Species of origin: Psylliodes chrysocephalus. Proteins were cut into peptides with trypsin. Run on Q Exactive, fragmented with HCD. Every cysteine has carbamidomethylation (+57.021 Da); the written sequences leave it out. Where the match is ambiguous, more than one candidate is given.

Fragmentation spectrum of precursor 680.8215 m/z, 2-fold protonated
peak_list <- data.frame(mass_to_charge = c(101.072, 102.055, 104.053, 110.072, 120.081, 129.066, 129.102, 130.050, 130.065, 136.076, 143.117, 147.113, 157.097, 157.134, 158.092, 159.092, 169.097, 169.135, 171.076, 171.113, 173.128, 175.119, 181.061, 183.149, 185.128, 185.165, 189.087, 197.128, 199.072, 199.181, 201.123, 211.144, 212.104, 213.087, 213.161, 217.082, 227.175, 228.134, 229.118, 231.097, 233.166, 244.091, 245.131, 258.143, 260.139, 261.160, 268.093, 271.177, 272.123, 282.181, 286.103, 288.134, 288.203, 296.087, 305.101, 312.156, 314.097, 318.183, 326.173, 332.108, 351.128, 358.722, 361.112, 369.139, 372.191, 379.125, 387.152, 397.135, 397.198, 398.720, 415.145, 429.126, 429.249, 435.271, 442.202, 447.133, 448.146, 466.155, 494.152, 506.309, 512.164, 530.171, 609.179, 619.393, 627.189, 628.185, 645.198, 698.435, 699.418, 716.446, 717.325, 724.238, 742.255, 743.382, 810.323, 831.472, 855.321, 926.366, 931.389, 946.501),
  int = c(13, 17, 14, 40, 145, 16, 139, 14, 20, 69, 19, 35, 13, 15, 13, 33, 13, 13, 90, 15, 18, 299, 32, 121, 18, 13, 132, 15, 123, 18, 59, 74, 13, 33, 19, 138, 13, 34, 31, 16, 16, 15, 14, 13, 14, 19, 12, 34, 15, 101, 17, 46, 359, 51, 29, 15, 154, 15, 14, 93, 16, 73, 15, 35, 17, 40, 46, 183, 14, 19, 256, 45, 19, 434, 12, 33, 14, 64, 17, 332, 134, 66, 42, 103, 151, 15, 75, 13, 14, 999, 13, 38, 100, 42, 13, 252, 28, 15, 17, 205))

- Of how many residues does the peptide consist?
  Residue count: 12.

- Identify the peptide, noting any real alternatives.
  [-17.0265]-QSDTDDPLAFLR
Confidence in the match: 0.99
Other possibilities: none

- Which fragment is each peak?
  [(175.119, "y1"), (288.203, "y2"), (435.271, "y3"), (506.309, "y4"), (619.393, "y5"), (716.446, "y6"), (358.722, "y6++"), (831.472, "y7"), (946.501, "y8"), (199.072, "b2"), (314.097, "b3"), (415.145, "b4"), (530.171, "b5"), (645.198, "b6"), (742.255, "b7"), (926.366, "b9"), (158.092, "y1-NH3"), (271.177, "y2-NH3"), (699.418, "y6-NH3"), (181.061, "b2-H2O"), (296.087, "b3-H2O"), (397.135, "b4-H2O"), (512.164, "b5-H2O"), (627.189, "b6-H2O"), (724.238, "b7-H2O"), (171.076, "a2"), (286.103, "a3"), (387.152, "a4"), (157.134, "LA-CO internal"), (183.149, "PL-CO internal"), (185.128, "LA internal"), (189.087, "DT-CO internal"), (211.144, "PL internal"), (213.087, "DP internal"), (217.082, "DT internal"), (233.166, "FL-CO internal"), (261.160, "FL internal"), (282.181, "PLA internal"), (326.173, "DPL internal"), (332.108, "DTD internal"), (429.249, "PLAF internal"), (447.133, "DTDD internal"), (101.072, "immonium Q"), (120.081, "immonium F")]

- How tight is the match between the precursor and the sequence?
  The m/z calculates to 680.8226, so the error is -1.6 ppm.

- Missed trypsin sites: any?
  It has none.